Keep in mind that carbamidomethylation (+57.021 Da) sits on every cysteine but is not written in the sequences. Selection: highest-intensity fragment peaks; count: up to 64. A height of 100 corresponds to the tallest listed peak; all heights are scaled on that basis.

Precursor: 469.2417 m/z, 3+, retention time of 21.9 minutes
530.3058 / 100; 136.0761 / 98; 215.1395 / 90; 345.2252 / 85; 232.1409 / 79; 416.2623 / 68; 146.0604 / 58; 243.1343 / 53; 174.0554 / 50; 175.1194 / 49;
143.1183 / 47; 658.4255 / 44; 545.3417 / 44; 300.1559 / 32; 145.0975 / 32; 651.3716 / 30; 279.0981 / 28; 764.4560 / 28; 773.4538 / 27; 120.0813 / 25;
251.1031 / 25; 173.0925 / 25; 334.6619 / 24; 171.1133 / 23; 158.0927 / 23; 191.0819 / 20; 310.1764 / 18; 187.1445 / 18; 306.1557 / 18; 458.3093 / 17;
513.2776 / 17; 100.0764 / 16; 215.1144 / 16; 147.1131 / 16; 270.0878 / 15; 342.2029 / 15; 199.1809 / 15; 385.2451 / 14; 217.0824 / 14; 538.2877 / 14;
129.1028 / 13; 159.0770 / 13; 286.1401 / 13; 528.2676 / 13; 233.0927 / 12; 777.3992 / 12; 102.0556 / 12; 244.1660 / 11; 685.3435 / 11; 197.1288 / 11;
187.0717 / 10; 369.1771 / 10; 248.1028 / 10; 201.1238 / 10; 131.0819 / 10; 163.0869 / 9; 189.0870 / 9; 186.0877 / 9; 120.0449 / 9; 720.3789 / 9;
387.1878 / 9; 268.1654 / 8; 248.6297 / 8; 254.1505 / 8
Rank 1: LEGLDTGW(+3.99)NALGR, 90%
Calculated monoisotopic mass: 1404.6997 Da
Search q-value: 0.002
Source protein: Spectrin beta chain, erythrocytic (SPTB, P11277)
Residues: 1143-1155
Species: Homo sapiens
Precursor neutral mass: 1404.703 Da
Residues whose order the peaks leave open: L1-E2, L4-D5
Peak labels:
  102.06 imm E
  158.09 y1-NH3+
  175.12 y1+
  215.11 y2-NH3+
  215.14 a2+
  232.14 y2+
  243.13 b2+
  286.14 internal GLD
  300.16 b3+
  345.23 y3+
  387.19 internal GLDT
  416.26 y4+
  513.28 y5-NH3+
  528.27 b5+
  530.31 y5+
  720.38 y6+
  777.40 y7+

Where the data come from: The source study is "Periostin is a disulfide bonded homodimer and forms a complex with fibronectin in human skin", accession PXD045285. Taxon: Homo sapiens. Conditions of this sample: material: skin; fraction: lower gel band. The digest was prepared with trypsin. Instrument: Orbitrap Eclipse; fragmentation: HCD.